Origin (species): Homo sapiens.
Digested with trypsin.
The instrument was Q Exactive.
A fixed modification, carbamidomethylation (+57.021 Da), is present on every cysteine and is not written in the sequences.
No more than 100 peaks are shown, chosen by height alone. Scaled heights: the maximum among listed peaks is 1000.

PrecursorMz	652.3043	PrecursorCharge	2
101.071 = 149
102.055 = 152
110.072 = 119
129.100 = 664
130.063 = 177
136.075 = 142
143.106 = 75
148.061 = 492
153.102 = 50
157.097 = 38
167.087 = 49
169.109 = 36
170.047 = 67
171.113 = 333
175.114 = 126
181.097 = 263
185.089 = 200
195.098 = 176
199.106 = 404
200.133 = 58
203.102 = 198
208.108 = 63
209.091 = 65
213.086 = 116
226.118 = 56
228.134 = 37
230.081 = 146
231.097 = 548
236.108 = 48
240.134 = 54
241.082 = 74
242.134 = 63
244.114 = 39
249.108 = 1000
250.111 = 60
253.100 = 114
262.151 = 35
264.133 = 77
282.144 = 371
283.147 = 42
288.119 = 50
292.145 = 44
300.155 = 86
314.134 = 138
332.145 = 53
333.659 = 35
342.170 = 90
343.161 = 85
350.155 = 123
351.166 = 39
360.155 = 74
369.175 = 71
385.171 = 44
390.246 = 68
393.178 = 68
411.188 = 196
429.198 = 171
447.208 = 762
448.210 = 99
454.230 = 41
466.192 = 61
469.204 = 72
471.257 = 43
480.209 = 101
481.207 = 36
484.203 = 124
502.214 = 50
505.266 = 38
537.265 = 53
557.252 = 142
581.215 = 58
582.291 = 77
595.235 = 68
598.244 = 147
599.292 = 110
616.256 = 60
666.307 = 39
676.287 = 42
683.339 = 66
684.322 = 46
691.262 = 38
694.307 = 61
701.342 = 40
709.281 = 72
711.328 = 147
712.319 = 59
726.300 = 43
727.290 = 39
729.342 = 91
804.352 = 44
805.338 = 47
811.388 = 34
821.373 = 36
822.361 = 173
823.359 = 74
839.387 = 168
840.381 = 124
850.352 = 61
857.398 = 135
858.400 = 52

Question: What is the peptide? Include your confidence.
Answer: EEKDNIQPTTE
Reliability: confident
Close rivals: nothing close

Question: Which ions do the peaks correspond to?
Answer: 249.108: y2 | 447.208: y4 | 231.097: a2 | 148.061: y1 | 282.144: int(PTT-H2O) | 429.198: y4-H2O | 839.387: b7-H2O | 102.055: a1 | 101.071: immonium Q | 711.328: b6-H2O | 598.244: b5-H2O | 557.252: y5-H2O | 857.398: b7 | 484.203: b4-H2O | 350.155: y3 | 448.210: y4+i | 729.342: b6 | 300.155: int(PTT) | 343.161: int(DNI) | 241.082: b2-H2O | 369.175: b3-H2O | 250.111: y2+i | 616.256: b5 | 712.319: b6-NH3 | 332.145: y3-H2O | 858.400: b7+i | 502.214: b4 | 471.257: int(KDNI) | 283.147: int(PTT-H2O)+i | 701.342: a6

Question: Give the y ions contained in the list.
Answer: y1, y2, y3 and y4.

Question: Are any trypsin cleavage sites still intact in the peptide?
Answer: The enzyme failed to cut after K3, giving a count of 1.